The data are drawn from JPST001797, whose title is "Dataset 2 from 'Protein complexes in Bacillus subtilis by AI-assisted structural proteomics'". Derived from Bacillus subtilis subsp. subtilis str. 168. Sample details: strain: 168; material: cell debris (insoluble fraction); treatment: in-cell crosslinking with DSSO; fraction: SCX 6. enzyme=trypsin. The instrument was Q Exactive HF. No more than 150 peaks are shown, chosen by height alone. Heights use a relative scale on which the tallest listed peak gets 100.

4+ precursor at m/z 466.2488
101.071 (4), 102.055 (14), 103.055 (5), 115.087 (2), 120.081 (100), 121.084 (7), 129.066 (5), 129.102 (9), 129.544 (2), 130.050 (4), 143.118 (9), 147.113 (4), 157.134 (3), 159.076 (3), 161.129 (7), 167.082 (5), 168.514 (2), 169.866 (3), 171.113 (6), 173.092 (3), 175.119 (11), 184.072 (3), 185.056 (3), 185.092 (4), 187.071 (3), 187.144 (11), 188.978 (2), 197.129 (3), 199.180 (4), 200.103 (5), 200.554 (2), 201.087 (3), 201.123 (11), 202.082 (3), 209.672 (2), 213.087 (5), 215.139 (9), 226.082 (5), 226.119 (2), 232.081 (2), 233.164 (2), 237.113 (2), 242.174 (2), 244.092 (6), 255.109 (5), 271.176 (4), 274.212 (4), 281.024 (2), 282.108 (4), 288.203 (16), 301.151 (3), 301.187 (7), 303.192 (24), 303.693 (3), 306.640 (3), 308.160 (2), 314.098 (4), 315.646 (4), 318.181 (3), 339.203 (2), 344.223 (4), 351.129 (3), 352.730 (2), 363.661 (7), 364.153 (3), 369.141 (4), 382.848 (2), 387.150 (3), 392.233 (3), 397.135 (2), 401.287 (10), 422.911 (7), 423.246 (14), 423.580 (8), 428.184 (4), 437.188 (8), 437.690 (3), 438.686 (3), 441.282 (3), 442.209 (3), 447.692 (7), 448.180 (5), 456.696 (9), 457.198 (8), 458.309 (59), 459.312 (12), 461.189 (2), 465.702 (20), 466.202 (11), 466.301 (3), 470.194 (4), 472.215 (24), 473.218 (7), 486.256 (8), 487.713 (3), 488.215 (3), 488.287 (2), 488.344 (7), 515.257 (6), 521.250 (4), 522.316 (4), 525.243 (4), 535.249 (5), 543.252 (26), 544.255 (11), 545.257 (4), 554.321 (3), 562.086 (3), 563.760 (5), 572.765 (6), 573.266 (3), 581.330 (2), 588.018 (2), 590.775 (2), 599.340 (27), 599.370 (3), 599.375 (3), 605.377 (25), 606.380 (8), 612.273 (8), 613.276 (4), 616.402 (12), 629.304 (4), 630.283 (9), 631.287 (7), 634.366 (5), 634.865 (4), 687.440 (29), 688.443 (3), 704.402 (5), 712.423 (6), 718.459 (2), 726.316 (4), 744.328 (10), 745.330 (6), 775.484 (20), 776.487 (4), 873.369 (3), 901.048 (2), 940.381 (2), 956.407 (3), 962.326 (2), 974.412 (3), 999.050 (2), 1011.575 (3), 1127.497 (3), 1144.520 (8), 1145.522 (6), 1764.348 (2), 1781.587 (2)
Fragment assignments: y1 +R = 175.119, y2 +L = 288.203, y3 +L = 401.287, y4 +G = 458.309, y5 +F = 605.377, y5^2 = 303.192, y6 +L = 718.459, y7 +G = 775.484, b4 = 472.215, b5 +A = 543.252, b6 +S = 630.283, b6^2 = 315.646, b7 +N = 744.328, b8 +E = 873.369, b8^2 = 437.188, b9 +T = 974.412, b9^2 = 487.713, b11 +IG = 1144.520, b11^2 = 572.765, b12^2 +L = 629.304, y2-NH3 = 271.176, y4-NH3 = 441.282, b2-NH3 = 255.109, b5-H2O = 525.243, b6-H2O = 612.273, b6-H2O^2 = 306.640, b7-H2O = 726.316, b7-H2O^2 = 363.661, b7-NH3^2 = 364.153, b8-H2O^2 = 428.184, b9-H2O = 956.407, b10-H2O^2 = 535.249, b11-NH3 = 1127.497, b11-H2O^2 = 563.760, a5 = 515.257, IG-CO internal = 143.118, AS internal = 159.076, IG internal = 171.113, AE-CO internal = 173.092, SN-H2O internal = 184.072, TI-CO internal = 187.144, TI-H2O internal = 197.129, AE internal = 201.087, SN internal = 202.082, TI internal = 215.139, NE-H2O internal = 226.082, NE internal = 244.092, GLF internal = 318.181, E immonium = 102.055, F immonium = 120.081, F immonium iso1 = 121.084, y5^2 iso1 = 303.693, b8^2 iso1 = 437.690, y4 iso1 = 459.312, b4 iso1 = 473.218, b9^2 iso1 = 488.215, b5 iso1 = 544.255, b5 iso2 = 545.257, b11^2 iso1 = 573.266, y5 iso1 = 606.380, b6-H2O iso1 = 613.276, b6 iso1 = 631.287, b7 iso1 = 745.330, y7 iso1 = 776.487, b11 iso1 = 1145.522
Sequence: DRAEASNETIGLFGLLR [99%]
Elemental formula: C80H132N24O27
Theoretical neutral mass: 1860.9694 Da
Share of listed intensity explained: 60%
Cleavages seen: 13 of 16
From protein: Uncharacterized protein YjlC (yjlC, O34633)
Residues: 96-112